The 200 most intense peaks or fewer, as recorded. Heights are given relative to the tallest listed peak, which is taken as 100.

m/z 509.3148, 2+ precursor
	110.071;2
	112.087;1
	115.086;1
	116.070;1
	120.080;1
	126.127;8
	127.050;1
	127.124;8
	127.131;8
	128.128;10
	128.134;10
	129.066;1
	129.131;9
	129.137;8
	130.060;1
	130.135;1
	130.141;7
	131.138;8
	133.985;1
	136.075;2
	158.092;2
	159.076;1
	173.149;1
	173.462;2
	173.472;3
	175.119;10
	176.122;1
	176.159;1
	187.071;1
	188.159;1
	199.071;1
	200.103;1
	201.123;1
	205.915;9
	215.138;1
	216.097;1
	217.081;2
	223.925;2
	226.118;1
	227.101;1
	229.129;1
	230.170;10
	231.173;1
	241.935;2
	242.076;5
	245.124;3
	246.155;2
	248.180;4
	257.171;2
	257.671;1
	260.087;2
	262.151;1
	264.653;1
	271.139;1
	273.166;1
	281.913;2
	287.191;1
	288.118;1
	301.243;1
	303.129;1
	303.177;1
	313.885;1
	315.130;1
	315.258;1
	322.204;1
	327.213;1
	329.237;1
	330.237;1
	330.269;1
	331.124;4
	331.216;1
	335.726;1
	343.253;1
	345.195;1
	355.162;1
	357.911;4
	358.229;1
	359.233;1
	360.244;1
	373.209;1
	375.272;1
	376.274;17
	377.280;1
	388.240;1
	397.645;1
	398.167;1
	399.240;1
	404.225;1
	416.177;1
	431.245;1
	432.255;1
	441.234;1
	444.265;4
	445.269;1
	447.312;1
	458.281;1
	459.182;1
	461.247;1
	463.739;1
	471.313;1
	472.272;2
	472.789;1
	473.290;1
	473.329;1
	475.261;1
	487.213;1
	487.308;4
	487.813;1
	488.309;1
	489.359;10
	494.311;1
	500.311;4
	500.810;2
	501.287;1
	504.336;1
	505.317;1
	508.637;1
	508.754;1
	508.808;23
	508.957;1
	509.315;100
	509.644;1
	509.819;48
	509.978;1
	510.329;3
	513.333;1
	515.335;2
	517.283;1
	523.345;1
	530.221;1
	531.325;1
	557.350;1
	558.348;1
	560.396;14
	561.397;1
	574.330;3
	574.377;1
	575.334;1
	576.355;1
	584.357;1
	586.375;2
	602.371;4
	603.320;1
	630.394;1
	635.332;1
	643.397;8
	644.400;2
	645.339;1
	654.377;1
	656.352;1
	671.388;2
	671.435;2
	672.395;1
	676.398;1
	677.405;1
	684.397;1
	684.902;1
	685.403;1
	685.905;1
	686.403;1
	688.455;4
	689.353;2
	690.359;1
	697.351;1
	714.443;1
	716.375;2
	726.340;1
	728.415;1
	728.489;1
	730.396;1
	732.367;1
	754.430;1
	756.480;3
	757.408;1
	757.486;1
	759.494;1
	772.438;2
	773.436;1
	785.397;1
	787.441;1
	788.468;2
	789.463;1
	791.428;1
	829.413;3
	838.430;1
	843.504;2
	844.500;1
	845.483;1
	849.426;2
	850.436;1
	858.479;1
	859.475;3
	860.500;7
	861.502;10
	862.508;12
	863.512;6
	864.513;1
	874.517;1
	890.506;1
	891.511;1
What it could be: {"[TMT6plex]-GTVVGISR": "secure, 99%"}
Intensity explained: 50%
Cleavages seen: 7 of 7
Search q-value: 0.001
Order taken from the database: none
Annotation: R-17 immonium = 112.087, tag reporter = 126.127, tag reporter = 127.124, tag reporter = 127.131, tag reporter = 128.128, tag reporter = 128.134, tag reporter = 129.131, tag reporter = 129.137, tag reporter = 130.135, tag reporter = 130.141, tag reporter = 131.138, y1-17 = 158.092, y1 = 175.119, y1+i = 176.122, whole tag = 230.170, whole tag+i = 231.173, y2-17 = 245.124, y2 = 262.151, b1 = 287.191, a2 = 360.244, b2 = 388.240, y4 = 432.255, b3 = 487.308, b3+i = 488.309, precursor-18^2 = 500.311, precursor-18^2+i = 500.810, precursor^2 = 509.315, precursor^2+i = 509.819, y5 = 531.325, b4 = 586.375, y6 = 630.394, b5 = 643.397, b5+i = 644.400, a6 = 728.489, b6 = 756.480, b6+i = 757.486, b7 = 843.504

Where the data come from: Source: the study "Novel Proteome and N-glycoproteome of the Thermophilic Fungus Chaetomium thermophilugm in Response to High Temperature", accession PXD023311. This one is from Thermochaetoides thermophila. Sample details: strain: CGMCC 3.17990; material: mycelium; medium: CCM medium; time: 3 days growth; temperature: 30, 50 and 55 °C mixed in one TMT set; fraction: 2. Digested with trypsin. The fragmentation method was HCD, and the measurements were made on Q Exactive Plus.